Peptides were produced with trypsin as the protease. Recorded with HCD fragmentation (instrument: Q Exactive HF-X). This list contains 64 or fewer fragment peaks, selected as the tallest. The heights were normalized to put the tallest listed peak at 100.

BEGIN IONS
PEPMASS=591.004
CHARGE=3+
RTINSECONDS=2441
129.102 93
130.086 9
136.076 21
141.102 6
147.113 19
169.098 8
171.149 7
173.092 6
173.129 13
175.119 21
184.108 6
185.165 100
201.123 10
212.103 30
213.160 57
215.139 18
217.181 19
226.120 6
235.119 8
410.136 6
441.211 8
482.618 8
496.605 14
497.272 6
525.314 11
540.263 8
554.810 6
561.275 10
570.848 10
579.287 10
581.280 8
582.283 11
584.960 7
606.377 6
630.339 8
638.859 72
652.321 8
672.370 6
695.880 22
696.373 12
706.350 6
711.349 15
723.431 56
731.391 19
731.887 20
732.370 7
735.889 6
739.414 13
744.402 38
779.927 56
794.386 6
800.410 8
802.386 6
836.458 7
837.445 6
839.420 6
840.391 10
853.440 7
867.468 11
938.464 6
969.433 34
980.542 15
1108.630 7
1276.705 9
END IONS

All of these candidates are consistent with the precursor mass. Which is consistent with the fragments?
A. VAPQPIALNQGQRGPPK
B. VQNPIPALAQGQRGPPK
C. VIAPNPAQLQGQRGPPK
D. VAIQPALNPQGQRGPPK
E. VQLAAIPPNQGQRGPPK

C: VIAPNPAQLQGQRGPPK.

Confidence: 0.99
What each peak is: 147.113 y1; 739.414 y7; 867.468 y8; 1108.630 y10; 554.810 y10^2; 1276.705 y12; 638.859 y12^2; 695.880 y13^2; 744.402 y14^2; 496.605 y14^3; 779.927 y15^2; 836.458 y16^2; 213.160 b2; 129.102 y1-H2O; 130.086 y1-NH3; 630.339 y12-NH3^2; 735.889 y14-NH3^2; 185.165 a2; 141.102 int AP-CO; 169.098 int AP; 184.108 int PN-CO; 212.103 int PN